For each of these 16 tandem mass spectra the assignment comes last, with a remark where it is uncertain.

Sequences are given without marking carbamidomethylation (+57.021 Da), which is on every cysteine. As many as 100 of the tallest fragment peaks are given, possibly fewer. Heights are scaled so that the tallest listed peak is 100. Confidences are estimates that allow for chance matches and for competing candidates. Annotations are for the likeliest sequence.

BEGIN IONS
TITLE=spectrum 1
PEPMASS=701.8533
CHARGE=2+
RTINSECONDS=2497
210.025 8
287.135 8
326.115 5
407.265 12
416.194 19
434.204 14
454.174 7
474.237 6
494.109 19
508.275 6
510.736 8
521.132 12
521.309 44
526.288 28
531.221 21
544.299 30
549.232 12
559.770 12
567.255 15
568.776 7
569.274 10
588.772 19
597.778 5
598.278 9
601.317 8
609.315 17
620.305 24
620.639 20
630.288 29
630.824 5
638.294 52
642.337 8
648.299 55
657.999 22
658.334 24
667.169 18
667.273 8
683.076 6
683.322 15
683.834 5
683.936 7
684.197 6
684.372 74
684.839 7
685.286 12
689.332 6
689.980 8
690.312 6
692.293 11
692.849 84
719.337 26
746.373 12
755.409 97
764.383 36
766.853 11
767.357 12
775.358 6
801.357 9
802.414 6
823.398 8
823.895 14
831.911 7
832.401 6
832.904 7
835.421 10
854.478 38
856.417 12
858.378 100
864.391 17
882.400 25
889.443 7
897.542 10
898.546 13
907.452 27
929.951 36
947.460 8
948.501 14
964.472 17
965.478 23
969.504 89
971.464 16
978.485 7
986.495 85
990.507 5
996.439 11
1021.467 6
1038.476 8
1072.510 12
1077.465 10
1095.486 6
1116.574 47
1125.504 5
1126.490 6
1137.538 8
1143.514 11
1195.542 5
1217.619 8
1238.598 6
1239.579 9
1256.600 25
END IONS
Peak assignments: 407.265 is y3 | 521.309 is y4 | 684.372 is y5 | 755.409 is y6 | 854.478 is y7 | 969.504 is y8 | 1116.574 is y9 | 1217.619 is y10 | 609.315 is y10++ | 287.135 is b4 | 434.204 is b5 | 549.232 is b6 | 648.299 is b7 | 719.337 is b8 | 882.400 is b9 | 996.439 is b10 | 1143.514 is b11 | 1256.600 is b12 | 416.194 is b5-H2O | 531.221 is b6-H2O | 630.288 is b7-H2O | 864.391 is b9-H2O | 1125.504 is b11-H2O | 1126.490 is b11-NH3 | 1239.579 is b12-NH3 | 620.305 is a7 | 692.849 is parent-H2O++
What it could be:
#1 GGATFDVAYNFLK: 99%
Chemical formula: C66H95N15O19; Error: -0.6 ppm

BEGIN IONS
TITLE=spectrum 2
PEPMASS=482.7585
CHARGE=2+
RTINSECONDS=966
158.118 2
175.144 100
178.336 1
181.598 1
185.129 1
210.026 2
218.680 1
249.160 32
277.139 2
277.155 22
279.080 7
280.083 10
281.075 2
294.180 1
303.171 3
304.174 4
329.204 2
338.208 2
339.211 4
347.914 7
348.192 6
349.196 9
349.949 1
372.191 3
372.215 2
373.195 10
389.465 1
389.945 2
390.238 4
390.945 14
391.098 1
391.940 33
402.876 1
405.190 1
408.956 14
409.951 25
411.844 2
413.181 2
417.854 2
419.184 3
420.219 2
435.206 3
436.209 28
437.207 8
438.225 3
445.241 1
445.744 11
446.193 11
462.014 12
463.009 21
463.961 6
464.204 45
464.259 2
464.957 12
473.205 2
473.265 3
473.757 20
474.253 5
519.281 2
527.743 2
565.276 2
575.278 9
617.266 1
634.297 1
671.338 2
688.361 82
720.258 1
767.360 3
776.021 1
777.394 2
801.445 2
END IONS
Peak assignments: 575.278 is y5 | 688.361 is y6 | 801.445 is y7 | 277.155 is b2 | 390.238 is b3 | 519.281 is b4 | 671.338 is y6-NH3 | 249.160 is a2 | 473.757 is parent-H2O++
What it could be:
#1 YIIENANK: 90%
Chemical formula: C43H69N11O14; Error: -0.1 ppm

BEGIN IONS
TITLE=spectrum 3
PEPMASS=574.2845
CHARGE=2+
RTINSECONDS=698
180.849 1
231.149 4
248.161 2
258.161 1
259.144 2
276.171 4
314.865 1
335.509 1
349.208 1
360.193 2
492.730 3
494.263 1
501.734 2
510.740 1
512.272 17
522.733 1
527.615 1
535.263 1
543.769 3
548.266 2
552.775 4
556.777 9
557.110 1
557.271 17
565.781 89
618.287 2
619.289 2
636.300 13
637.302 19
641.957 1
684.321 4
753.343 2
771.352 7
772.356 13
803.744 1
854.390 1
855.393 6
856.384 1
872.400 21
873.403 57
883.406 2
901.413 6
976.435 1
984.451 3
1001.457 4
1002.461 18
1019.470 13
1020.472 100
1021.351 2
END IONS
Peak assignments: 248.161 is y2 | 349.208 is y3 | 512.272 is y4 | 684.321 is y6 | 771.352 is y7 | 872.400 is y8 | 1019.470 is y9 | 276.171 is b2 | 636.300 is b6 | 1001.457 is b9 | 494.263 is y4-H2O | 753.343 is y7-H2O | 854.390 is y8-H2O | 258.161 is b2-H2O | 259.144 is b2-NH3 | 360.193 is b3-NH3 | 618.287 is b6-H2O
What it could be:
#1 KFTSGDYTTK: 99%
Chemical formula: C51H78N12O18; Error: -1.1 ppm

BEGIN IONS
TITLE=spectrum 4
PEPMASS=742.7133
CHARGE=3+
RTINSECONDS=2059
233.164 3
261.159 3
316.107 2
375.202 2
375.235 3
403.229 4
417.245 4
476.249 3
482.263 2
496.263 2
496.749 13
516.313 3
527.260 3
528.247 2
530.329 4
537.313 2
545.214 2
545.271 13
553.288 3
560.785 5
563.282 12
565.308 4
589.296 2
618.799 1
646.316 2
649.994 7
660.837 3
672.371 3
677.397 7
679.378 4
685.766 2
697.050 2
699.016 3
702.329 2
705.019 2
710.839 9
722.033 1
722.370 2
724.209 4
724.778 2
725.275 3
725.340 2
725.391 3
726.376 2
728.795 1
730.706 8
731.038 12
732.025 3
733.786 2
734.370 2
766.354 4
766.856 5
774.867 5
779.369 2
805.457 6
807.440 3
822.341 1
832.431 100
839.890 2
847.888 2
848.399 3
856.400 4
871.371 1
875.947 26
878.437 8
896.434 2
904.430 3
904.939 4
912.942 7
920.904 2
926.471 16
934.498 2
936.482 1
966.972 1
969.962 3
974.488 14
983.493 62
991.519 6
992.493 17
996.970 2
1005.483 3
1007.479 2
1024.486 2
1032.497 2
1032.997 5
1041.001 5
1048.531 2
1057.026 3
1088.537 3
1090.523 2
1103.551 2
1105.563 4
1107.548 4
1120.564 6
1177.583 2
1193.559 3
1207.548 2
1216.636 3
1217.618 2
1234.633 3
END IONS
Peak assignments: 992.493 is y9 | 496.749 is y9++ | 553.288 is y10++ | 660.837 is y12++ | 734.370 is y13++ | 832.431 is y15++ | 875.947 is y16++ | 926.471 is y17++ | 983.493 is y18++ | 1057.026 is y19++ | 705.019 is y19+++ | 261.159 is b2 | 375.202 is b3 | 476.249 is b4 | 563.282 is b5 | 974.488 is y9-H2O | 1088.537 is y10-NH3 | 545.271 is b5-H2O | 1103.551 is b10-H2O | 1216.636 is b11-H2O | 1217.618 is b11-NH3 | 233.164 is a2 | 672.371 is int PVFSQI
What it could be:
#1 LFNTSPVFSQIPGPNHVESR: 90%
Chemical formula: C100H152N28O30; Error: -2.2 ppm

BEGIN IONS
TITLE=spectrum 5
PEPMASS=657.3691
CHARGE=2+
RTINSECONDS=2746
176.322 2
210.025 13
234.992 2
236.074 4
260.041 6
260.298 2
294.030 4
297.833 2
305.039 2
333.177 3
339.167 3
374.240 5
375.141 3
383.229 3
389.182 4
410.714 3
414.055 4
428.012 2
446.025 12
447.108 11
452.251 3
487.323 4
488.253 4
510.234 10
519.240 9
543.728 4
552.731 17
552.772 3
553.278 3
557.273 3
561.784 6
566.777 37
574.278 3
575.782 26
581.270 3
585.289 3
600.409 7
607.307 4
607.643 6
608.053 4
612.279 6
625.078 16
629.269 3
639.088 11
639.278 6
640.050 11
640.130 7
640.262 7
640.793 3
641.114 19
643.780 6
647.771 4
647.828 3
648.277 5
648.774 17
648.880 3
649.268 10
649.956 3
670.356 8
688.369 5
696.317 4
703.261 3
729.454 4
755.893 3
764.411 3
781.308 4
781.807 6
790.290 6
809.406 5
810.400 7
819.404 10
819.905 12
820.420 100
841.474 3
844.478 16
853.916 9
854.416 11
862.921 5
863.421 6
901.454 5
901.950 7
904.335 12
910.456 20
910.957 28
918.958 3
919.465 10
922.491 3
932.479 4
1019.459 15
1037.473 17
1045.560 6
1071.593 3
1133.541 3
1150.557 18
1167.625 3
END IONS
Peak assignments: 374.240 is y3 | 487.323 is y4 | 600.409 is y5 | 729.454 is y6 | 844.478 is y7 | 585.289 is b5 | 1167.625 is b10 | 339.167 is b3-H2O | 452.251 is b4-H2O | 696.317 is b6-H2O | 809.406 is b7-H2O | 922.491 is b8-H2O
What it could be:
#1 ELNLDEIINIK: 90%
Chemical formula: C58H100N14O20; Error: -0.1 ppm

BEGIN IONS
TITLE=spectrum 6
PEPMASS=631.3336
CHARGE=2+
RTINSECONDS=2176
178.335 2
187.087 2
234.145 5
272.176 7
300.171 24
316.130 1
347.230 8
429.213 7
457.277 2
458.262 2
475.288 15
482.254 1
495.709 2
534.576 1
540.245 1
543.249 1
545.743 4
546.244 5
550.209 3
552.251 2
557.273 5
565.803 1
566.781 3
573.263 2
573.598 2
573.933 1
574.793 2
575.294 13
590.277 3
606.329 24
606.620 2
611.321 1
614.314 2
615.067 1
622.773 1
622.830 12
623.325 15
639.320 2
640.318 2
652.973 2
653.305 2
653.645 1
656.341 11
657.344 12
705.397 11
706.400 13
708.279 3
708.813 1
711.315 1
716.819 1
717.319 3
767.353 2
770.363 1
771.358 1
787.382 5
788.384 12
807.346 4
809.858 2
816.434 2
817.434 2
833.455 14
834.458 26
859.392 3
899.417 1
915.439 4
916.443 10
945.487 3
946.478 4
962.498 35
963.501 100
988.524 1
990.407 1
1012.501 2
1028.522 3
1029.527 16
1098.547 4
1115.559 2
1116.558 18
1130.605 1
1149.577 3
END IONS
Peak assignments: 234.145 is y2 | 347.230 is y3 | 475.288 is y4 | 606.329 is y5 | 705.397 is y6 | 833.455 is y7 | 962.498 is y8 | 574.793 is y9++ | 300.171 is b2 | 429.213 is b3 | 557.273 is b4 | 656.341 is b5 | 787.382 is b6 | 915.439 is b7 | 1028.522 is b8 | 1115.559 is b9 | 457.277 is y4-H2O | 458.262 is y4-NH3 | 816.434 is y7-NH3 | 540.245 is b4-NH3 | 639.320 is b5-NH3 | 272.176 is a2
What it could be:
#1 LWEQVMQLSK: 99%
Chemical formula: C57H92N14O16S; Error: -0.8 ppm

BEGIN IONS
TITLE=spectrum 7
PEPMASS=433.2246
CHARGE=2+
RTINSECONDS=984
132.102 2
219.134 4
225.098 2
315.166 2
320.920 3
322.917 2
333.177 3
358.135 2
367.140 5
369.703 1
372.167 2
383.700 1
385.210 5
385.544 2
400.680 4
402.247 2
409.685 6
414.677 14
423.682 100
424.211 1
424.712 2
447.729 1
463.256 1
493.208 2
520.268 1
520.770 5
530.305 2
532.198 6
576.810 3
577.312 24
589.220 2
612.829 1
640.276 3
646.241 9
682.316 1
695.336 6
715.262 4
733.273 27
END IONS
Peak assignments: 695.336 is y6 | 424.211 is parent-H2O++ | 424.712 is parent-NH3++
What it could be:
#1 GIENGTFK: 60%
#2 anything else: 40%

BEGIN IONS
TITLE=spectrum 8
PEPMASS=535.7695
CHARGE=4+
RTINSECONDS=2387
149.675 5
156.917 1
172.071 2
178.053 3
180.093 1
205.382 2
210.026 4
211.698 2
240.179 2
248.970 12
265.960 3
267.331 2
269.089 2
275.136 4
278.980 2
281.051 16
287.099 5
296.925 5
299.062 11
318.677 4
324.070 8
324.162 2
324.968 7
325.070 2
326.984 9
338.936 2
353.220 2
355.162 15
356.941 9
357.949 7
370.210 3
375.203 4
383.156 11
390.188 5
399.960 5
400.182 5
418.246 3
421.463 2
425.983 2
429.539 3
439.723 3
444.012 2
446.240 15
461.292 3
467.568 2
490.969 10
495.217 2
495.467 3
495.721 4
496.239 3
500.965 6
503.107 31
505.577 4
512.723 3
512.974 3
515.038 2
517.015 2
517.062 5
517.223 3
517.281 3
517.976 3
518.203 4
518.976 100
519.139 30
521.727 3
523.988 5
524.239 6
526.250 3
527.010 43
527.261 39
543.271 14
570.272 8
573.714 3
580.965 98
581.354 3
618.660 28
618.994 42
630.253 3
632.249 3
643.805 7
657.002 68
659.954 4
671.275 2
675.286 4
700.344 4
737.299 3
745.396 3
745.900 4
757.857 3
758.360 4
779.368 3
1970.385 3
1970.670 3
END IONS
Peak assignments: 570.272 is y10++ | 643.805 is y11++ | 429.539 is y11+++ | 700.344 is y12++ | 757.857 is y13++ | 505.577 is y13+++ | 543.271 is y14+++ | 580.965 is y15+++ | 618.660 is y16+++ | 657.002 is y17+++ | 172.071 is b2 | 287.099 is b3 | 400.182 is b4 | 269.089 is b3-H2O | 383.156 is b4-NH3 | 496.239 is b5-NH3 | 779.368 is b15-H2O++ | 618.994 is y16+++ 13C | 758.360 is y13++ 13C
What it could be:
#1 GNDILIDLFGADHHGYINR: 90%
Chemical formula: C95H142N28O29; Error: -0.4 ppm

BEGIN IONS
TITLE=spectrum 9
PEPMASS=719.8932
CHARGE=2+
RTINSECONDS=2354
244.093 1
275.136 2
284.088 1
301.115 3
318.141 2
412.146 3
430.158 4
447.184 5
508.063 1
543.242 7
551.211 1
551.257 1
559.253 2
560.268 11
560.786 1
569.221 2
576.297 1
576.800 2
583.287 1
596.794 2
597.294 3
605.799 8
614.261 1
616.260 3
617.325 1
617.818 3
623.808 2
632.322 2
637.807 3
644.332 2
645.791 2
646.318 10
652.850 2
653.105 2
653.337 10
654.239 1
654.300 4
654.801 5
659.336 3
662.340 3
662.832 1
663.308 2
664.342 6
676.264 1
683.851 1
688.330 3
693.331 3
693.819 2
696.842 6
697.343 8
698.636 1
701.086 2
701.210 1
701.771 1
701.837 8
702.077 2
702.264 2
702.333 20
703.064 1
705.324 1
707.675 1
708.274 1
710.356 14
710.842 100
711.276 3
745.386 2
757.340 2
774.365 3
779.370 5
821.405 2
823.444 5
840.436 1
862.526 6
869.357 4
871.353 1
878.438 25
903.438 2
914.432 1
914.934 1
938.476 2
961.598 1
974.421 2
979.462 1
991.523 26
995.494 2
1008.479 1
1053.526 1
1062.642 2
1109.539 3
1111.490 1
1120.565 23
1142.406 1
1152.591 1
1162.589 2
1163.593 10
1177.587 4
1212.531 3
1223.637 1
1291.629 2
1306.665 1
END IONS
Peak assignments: 862.526 is y8 | 961.598 is y9 | 1062.642 is y10 | 779.370 is b7 | 559.253 is b5-H2O
What it could be:
#1 DNFTVTTLTTVVK: 90%
Chemical formula: C64H107N15O22; Error: +0.2 ppm

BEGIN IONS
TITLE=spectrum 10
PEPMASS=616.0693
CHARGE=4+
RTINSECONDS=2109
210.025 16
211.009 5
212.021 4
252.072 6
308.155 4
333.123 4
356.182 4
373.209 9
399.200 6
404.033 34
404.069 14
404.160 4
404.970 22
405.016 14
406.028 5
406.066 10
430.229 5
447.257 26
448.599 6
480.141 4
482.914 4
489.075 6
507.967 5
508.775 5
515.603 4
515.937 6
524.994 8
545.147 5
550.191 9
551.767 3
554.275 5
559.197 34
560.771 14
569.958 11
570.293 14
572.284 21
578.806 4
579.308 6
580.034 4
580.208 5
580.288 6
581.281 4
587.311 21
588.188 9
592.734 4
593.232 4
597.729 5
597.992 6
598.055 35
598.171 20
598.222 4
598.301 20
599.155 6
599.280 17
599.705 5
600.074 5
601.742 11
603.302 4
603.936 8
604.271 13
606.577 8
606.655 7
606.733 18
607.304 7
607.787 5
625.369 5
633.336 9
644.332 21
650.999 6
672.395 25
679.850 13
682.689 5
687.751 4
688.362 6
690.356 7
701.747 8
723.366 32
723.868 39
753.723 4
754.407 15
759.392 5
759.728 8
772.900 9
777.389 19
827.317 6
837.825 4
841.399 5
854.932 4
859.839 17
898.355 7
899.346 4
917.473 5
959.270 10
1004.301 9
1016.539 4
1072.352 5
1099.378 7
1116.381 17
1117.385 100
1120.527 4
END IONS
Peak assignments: 587.311 is y11++ | 644.332 is y12++ | 679.850 is y13++ | 723.366 is y14++ | 772.900 is y15++ | 515.603 is y15+++ | 569.958 is y16+++ | 688.362 is y19+++ | 759.392 is y21+++ | 399.200 is b4 | 625.369 is b6 | 754.407 is b7 | 917.473 is b8 | 1016.539 is b9 | 515.937 is y15+++ 13C | 570.293 is y16+++ 13C | 723.868 is y14++ 13C | 759.728 is y21+++ 13C
What it could be:
#1 GQNVLLEYVSANPTGDLHIGHAR: 90%
Chemical formula: C107H169N33O34; Error: -1.2 ppm

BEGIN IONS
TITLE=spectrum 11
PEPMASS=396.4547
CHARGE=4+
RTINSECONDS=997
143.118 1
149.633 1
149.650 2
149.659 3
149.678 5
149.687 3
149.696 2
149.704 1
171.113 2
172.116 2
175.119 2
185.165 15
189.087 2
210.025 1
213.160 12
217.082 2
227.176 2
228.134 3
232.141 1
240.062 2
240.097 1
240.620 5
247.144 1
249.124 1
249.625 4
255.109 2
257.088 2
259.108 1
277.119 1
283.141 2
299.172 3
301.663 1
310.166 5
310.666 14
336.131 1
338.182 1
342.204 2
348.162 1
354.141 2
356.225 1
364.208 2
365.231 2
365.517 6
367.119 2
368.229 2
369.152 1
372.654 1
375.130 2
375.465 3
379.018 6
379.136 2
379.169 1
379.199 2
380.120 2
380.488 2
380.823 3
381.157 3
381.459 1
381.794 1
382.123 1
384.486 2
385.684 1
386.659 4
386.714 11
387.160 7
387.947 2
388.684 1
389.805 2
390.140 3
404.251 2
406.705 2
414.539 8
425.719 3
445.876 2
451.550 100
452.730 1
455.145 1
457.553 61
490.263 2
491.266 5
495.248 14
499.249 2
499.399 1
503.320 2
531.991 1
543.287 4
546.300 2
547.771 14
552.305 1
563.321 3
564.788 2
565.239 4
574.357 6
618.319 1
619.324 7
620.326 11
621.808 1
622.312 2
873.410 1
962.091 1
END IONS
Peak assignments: 175.119 is y1 | 232.141 is y2 | 249.625 is y4++ | 406.705 is y7++ | 499.249 is y9++ | 547.771 is y10++ | 365.517 is y10+++ | 414.539 is y11+++ | 457.553 is y12+++ | 495.248 is y13+++ | 213.160 is b2 | 342.204 is b3 | 543.287 is b10++ | 240.620 is y4-H2O++ | 185.165 is a2 | 283.141 is int PNA
What it could be:
#1 VIEFPNAAKDEHGR: 99%
Chemical formula: C69H107N21O22; Error: -0.2 ppm

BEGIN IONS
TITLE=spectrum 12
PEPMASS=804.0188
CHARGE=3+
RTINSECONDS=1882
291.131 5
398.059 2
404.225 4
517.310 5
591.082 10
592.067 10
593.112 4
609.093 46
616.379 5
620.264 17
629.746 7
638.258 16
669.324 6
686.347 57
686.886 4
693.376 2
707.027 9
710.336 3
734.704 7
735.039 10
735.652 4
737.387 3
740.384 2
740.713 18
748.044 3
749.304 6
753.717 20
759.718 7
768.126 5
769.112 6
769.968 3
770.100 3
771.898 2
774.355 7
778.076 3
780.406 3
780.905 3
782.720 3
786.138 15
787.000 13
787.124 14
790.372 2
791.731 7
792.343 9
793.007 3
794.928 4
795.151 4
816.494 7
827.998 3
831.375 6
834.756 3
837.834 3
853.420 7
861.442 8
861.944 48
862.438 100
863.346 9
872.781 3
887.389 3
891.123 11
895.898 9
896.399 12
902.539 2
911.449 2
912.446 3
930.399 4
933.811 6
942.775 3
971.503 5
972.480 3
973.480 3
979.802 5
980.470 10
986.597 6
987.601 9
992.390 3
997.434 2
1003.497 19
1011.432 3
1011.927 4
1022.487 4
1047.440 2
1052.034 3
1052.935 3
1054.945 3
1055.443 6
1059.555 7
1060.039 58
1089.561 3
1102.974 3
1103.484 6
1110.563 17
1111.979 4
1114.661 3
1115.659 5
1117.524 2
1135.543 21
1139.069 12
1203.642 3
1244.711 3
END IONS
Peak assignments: 620.264 is y5 | 749.304 is y6 | 863.346 is y7 | 992.390 is y8 | 638.258 is y11++ | 837.834 is y14++ | 1011.432 is y17++ | 1054.945 is y18++ | 1135.543 is b10 | 774.355 is b14++ | 831.375 is b15++ | 895.898 is b16++ | 629.746 is y11-NH3++ | 1102.974 is y19-NH3++ | 1117.524 is b10-H2O | 887.389 is b16-NH3++ | 930.399 is b17-H2O++ | 1052.935 is b19-NH3++ | 896.399 is b16++ 13C | 1011.927 is y17++ 13C | 1055.443 is y18++ 13C | 1103.484 is y19-NH3++ 13C
What it could be:
#1 TSLSYIAHFDPDAENESDENR: 90%
Chemical formula: C101H148N28O41; Error: -0.5 ppm

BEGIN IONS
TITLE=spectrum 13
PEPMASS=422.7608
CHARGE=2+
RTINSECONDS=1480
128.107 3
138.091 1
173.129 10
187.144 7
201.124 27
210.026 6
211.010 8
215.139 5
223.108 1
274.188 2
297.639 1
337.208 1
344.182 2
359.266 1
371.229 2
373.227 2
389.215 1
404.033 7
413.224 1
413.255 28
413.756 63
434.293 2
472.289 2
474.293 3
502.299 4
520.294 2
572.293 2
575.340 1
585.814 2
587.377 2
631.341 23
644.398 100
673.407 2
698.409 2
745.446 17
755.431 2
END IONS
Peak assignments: 359.266 is y3 | 474.293 is y4 | 587.377 is y5 | 644.398 is y6 | 745.446 is y7 | 373.227 is y7++ | 201.124 is b2 | 371.229 is b4 | 698.409 is b7 | 173.129 is a2 | 413.756 is parent-H2O++
What it could be:
#1 VTGIDLVK: 50%
#2 VTGIDIVK: 50%
Leucine and isoleucine cannot be told apart here.

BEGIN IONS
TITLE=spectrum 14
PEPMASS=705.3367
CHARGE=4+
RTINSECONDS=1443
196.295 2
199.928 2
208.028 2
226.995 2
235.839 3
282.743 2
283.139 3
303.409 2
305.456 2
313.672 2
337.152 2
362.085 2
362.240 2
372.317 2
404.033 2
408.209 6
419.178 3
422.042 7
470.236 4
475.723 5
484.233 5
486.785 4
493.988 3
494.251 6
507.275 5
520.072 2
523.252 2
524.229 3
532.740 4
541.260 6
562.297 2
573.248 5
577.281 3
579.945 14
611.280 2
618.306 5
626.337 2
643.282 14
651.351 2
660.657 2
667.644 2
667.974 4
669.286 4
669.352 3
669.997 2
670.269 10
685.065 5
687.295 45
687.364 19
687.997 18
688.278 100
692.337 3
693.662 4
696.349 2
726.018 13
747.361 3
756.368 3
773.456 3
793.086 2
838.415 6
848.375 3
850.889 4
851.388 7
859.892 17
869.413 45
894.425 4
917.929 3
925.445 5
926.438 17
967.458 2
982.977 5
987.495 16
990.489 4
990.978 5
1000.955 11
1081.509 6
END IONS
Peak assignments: 626.337 is y6 | 313.672 is y6++ | 838.415 is y8 | 925.445 is y9 | 562.297 is y11++ | 756.368 is y14++ | 869.413 is y16++ | 579.945 is y16+++ | 926.438 is y17++ | 982.977 is y18++ | 693.662 is y19+++ | 726.018 is y20+++ | 894.425 is y24+++ | 643.282 is b5 | 967.458 is b8 | 484.233 is b8++ | 1081.509 is b9 | 541.260 is b9++ | 848.375 is b14++ | 747.361 is y14-H2O++ | 917.929 is y17-NH3++ | 419.178 is b7-NH3++ | 475.723 is b8-NH3++ | 532.740 is b9-NH3++
What it could be:
#1 HFKDDPNINPEECVVVSPDHGGVTR: 90%
Chemical formula: C120H184N36O41S; Error: +1.3 ppm

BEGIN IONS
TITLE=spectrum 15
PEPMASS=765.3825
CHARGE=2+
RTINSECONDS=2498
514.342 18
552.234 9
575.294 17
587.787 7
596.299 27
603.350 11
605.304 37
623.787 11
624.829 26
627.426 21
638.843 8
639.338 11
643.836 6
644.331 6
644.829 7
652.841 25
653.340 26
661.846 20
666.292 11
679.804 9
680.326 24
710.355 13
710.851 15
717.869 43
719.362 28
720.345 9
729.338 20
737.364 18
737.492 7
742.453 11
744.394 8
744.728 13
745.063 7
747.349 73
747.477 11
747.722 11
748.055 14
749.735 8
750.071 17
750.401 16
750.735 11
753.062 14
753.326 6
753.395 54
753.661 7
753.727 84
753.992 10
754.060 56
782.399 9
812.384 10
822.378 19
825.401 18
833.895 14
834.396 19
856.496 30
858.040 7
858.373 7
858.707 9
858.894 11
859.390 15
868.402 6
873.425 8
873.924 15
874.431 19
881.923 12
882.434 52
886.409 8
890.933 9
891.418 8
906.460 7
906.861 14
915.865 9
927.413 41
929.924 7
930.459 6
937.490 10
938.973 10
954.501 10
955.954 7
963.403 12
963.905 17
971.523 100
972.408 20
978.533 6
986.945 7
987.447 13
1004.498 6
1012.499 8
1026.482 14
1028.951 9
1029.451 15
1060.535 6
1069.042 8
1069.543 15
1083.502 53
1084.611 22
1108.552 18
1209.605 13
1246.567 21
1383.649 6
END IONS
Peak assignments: 552.234 is y4 | 812.384 is y6 | 927.413 is y7 | 1026.482 is y8 | 1083.502 is y9 | 1246.567 is y10 | 623.787 is y10++ | 680.326 is y11++ | 603.350 is b6 | 978.533 is b9 | 1383.649 is b12
What it could be:
#1 VALYGVDFLM(+15.99)EEK: 90%
Chemical formula: C70H108N14O22S; Error: +1.4 ppm

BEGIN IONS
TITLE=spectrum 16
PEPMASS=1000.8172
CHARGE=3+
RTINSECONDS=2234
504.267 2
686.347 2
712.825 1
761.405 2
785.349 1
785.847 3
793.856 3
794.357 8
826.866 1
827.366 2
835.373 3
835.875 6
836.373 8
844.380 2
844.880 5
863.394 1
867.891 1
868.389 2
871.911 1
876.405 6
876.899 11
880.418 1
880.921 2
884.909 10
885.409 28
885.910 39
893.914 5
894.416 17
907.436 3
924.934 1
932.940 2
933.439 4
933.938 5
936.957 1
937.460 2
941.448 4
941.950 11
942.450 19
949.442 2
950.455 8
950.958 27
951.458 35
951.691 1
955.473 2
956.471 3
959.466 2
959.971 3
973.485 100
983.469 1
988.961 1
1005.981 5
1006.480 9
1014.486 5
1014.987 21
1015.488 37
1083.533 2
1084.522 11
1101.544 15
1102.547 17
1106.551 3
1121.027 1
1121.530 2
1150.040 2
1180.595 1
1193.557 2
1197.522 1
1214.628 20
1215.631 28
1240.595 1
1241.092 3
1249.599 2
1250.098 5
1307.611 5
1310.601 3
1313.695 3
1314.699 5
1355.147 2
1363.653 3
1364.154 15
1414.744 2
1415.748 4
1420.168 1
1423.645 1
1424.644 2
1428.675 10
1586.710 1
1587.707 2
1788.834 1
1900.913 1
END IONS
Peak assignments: 504.267 is y4 | 761.405 is y7 | 973.485 is y9 | 1101.544 is y10 | 1214.628 is y11 | 1313.695 is y12 | 1414.744 is y13 | 794.357 is b9 | 907.436 is b10 | 1423.645 is b14 | 1586.710 is b15 | 793.856 is b15++ | 844.380 is b16++ | 893.914 is b17++ | 950.455 is b18++ | 1014.486 is b19++ | 955.473 is y9-H2O | 1083.533 is y10-H2O | 1084.522 is y10-NH3 | 785.349 is b15-NH3++ | 835.373 is b16-H2O++ | 884.909 is b17-H2O++ | 941.448 is b18-H2O++ | 941.950 is b18-NH3++ | 1005.981 is b19-NH3++ | 835.875 is b16-H2O++ 13C | 836.373 is b16-H2O++ 13C2 | 942.450 is b18-NH3++ 13C | 1006.480 is b19-NH3++ 13C | 1102.547 is y10 13C | 1215.631 is y11 13C
What it could be:
#1 NNAGTGHAALCELNYTVLQPDGSIDIEK: 90%
Chemical formula: C127H202N36O46S; Error: +0.1 ppm

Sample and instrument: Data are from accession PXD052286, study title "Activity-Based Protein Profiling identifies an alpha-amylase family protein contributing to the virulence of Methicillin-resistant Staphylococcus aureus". Organism of origin: Staphylococcus aureus. Proteolytic enzyme: trypsin. Precursors were fragmented using CID; instrument: LTQ Orbitrap.